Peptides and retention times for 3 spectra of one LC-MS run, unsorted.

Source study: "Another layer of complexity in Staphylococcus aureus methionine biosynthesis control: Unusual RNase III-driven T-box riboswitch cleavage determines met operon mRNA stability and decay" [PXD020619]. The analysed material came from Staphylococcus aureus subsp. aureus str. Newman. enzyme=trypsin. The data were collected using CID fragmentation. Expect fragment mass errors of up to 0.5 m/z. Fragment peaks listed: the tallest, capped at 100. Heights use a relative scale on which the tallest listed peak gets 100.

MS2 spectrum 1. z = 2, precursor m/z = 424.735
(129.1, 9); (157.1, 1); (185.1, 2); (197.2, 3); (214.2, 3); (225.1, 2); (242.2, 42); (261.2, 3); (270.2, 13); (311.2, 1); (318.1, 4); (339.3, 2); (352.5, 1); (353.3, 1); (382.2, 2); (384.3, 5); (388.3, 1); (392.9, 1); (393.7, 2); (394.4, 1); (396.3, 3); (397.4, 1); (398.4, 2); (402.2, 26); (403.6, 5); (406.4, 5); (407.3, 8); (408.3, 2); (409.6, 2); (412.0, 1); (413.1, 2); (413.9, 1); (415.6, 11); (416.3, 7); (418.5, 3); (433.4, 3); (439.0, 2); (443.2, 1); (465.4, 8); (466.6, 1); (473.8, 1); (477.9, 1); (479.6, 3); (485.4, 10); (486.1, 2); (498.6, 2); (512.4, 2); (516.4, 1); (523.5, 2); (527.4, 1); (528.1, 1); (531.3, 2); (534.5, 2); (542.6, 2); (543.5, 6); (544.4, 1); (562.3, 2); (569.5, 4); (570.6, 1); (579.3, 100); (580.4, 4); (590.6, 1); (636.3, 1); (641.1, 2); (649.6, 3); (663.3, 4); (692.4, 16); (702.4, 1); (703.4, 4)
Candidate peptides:
#1 [+57.0215]-VINFGNK | probable, 85%
Fragment assignments: 129.1 [a1+ or y1-H2O+], 242.2 [a2+], 261.2 [y2+], 270.2 [b2+], 318.1 [y3+], 384.3 [b3+], 415.6 [precursor-H2O++], 465.4 [y4+], 531.3 [b4+], 562.3 [y5-NH3+], 579.3 [y5+], 580.4 [y5+ M+1], 692.4 [y6+]
RT: 49.4 min

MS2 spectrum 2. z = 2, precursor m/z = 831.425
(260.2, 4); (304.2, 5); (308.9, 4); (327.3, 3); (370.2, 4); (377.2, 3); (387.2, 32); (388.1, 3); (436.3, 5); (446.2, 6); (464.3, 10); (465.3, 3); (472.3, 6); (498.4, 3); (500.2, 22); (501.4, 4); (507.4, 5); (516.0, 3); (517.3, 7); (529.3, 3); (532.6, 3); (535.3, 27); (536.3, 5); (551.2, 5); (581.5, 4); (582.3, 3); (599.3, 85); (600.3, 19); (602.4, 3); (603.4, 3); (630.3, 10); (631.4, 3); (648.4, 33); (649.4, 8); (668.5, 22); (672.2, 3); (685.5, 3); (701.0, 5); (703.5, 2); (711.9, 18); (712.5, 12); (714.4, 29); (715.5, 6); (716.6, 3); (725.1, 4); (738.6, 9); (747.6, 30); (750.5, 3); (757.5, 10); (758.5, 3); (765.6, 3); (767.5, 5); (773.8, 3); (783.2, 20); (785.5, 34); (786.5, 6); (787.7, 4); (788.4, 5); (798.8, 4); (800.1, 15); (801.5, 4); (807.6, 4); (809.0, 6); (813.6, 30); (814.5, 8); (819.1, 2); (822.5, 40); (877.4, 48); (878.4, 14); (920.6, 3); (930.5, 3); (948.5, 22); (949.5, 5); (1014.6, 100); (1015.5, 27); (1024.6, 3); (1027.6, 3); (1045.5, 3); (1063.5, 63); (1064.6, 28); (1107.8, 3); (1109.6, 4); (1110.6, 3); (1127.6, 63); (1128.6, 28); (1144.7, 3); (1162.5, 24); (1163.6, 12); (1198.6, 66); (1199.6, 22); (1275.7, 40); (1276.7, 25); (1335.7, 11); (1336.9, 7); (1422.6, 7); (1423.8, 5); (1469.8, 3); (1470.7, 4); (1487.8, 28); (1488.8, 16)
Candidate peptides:
#1 PAASHALHYDVLPDR | secure, 99%
Fragment assignments: 327.3 [b4+], 370.2 [y3-NH3+], 387.2 [y3+], 388.1 [y3+ M+1], 436.3 [a5+], 446.2 [b5-H2O+], 464.3 [b5+], 465.3 [b5+ M+1], 500.2 [y4+], 501.4 [y4+ M+1], 517.3 [b6-H2O+], 535.3 [b6+], 536.3 [b6+ M+1], 599.3 [y5+], 600.3 [y5+ M+1], 630.3 [b7-H2O+], 631.4 [b7-H2O+ M+1], 648.4 [b7+], 649.4 [b7+ M+1], 668.5 [y11++], 711.9 [y12++], 714.4 [y6+], 715.5 [y6+ M+1], 738.6 [y13-H2O++], 747.6 [y13++], 783.2 [y14++], 785.5 [b8+], 786.5 [b8+ M+1], 822.5 [precursor-H2O++], 877.4 [y7+], 878.4 [y7+ M+1], 930.5 [b9-H2O+], 948.5 [b9+], 949.5 [b9+ M+1], 1014.6 [y8+], 1015.5 [y8+ M+1], 1045.5 [b10-H2O+], 1063.5 [b10+], 1064.6 [b10+ M+1], 1109.6 [y9-H2O+], 1127.6 [y9+], 1128.6 [y9+ M+1], 1162.5 [b11+], 1163.6 [b11+ M+1], 1198.6 [y10+], 1199.6 [y10+ M+1], 1275.7 [b12+], 1276.7 [b12+ M+1], 1335.7 [y11+], 1336.9 [y11+ M+1], 1422.6 [y12+], 1423.8 [y12+ M+1], 1469.8 [b14-H2O+], 1487.8 [b14+], 1488.8 [b14+ M+1]
RT: 43.8 min

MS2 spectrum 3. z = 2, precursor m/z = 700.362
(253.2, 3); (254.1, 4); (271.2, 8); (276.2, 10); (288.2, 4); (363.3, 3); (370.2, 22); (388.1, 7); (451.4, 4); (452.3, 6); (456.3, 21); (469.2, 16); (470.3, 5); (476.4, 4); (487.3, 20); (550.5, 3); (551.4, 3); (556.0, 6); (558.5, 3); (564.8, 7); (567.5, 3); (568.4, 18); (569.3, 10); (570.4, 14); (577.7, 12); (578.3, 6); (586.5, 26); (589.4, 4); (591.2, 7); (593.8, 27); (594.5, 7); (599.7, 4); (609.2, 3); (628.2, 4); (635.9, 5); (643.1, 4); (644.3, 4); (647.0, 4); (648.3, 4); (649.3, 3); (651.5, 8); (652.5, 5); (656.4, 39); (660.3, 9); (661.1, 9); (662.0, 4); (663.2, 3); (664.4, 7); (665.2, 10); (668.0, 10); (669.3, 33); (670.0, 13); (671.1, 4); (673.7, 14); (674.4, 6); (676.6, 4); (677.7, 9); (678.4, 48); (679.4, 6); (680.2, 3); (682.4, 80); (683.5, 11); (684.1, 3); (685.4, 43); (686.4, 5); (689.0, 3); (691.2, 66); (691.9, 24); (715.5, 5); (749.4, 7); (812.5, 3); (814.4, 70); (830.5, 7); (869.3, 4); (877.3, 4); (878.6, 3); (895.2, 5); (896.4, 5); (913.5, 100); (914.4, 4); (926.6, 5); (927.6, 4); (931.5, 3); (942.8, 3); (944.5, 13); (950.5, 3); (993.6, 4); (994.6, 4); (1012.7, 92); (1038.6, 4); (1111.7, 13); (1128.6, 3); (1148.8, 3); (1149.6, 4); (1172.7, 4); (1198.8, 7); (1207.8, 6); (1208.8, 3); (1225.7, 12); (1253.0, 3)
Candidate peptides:
#1 NSSVVVEDNPAIR | secure, 99%
Fragment assignments: 271.2 [b3-H2O+], 288.2 [y2+], 370.2 [b4-H2O+], 388.1 [b4+], 456.3 [y4+], 469.2 [b5-H2O+], 487.3 [b5+], 568.4 [b6-H2O+], 570.4 [y5+], 586.5 [b6+], 685.4 [y6+], 686.4 [y6+ M+1], 691.2 [precursor-H2O++], 715.5 [b7+], 812.5 [b8-H2O+], 814.4 [y7+], 830.5 [b8+], 913.5 [y8+], 914.4 [y8+ M+1], 926.6 [b9-H2O+], 944.5 [b9+], 994.6 [y9-H2O+], 1012.7 [y9+], 1111.7 [y10+], 1225.7 [b12+]
RT: 46.4 min